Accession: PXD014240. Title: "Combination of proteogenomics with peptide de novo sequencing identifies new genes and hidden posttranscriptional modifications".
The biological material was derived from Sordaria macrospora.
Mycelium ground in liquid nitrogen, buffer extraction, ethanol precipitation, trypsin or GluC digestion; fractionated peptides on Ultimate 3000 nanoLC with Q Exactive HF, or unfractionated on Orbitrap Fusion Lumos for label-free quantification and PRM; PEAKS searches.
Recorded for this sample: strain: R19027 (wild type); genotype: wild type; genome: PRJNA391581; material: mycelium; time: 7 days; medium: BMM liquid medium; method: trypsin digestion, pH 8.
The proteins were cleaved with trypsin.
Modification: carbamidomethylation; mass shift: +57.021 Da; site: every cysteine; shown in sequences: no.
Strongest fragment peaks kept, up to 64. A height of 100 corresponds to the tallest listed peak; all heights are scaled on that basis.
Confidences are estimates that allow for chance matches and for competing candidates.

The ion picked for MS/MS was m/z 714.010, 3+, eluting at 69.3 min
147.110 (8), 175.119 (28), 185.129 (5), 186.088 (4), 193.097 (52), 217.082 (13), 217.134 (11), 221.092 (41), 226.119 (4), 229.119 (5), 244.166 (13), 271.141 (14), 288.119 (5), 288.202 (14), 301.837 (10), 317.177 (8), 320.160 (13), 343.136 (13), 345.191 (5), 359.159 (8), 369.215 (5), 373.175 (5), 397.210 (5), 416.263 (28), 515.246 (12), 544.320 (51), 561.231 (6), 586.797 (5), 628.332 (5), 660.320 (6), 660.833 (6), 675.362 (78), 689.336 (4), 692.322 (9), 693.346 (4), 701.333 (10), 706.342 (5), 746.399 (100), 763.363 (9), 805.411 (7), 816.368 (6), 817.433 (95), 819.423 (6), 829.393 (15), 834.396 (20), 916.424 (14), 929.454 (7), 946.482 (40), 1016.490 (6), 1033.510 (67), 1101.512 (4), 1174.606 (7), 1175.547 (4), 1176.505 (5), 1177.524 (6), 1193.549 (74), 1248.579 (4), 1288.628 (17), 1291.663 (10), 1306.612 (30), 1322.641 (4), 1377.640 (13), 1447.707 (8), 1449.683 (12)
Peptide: GYVGSDIAALCSEAAMQQIR (confidence 99%)
Modifications: only the fixed ones
Explained intensity: 76%
Bonds covered: 15 of 19
Species: Sordaria macrospora
Neutral mass: 2139.008 Da
Termini: one end was not made by the enzyme
Peak labels:
147.110 8 unknown
175.119 28 y_1
185.129 5 int. IA
186.088 4 unknown
193.097 52 a_2
217.082 13 int. SE
217.134 11 unknown
221.092 41 b_2
226.119 4 unknown
229.119 5 int. DI
244.166 13 unknown
271.141 14 unknown
288.119 5 int. SEA
288.202 14 y_2
301.837 10 unknown
317.177 8 unknown
320.160 13 b_3
343.136 13 unknown
345.191 5 unknown
359.159 8 int. VGSD
369.215 5 unknown
373.175 5 int. GSDI
397.210 5 unknown
416.263 28 y_3
515.246 12 unknown
544.320 51 y_4
561.231 6 b_6-H2O
586.797 5 unknown
628.332 5 unknown
660.320 6 unknown
660.833 6 unknown
675.362 78 y_5
689.336 4 y_12++
692.322 9 b_7
693.346 4 unknown
701.333 10 unknown
706.342 5 unknown
746.399 100 y_6
763.363 9 b_8
805.411 7 unknown
816.368 6 unknown
817.433 95 y_7
819.423 6 unknown
829.393 15 unknown
834.396 20 b_9
916.424 14 unknown
929.454 7 unknown
946.482 40 y_8
1016.490 6 y_9-NH3
1033.510 67 y_9
1101.512 4 unknown
1174.606 7 unknown
1175.547 4 y_10-H2O
1176.505 5 y_10-NH3
1177.524 6 unknown
1193.549 74 y_10
1248.579 4 unknown
1288.628 17 y_11-H2O
1291.663 10 unknown
1306.612 30 y_11
1322.641 4 unknown
1377.640 13 y_12
1447.707 8 unknown
1449.683 12 unknown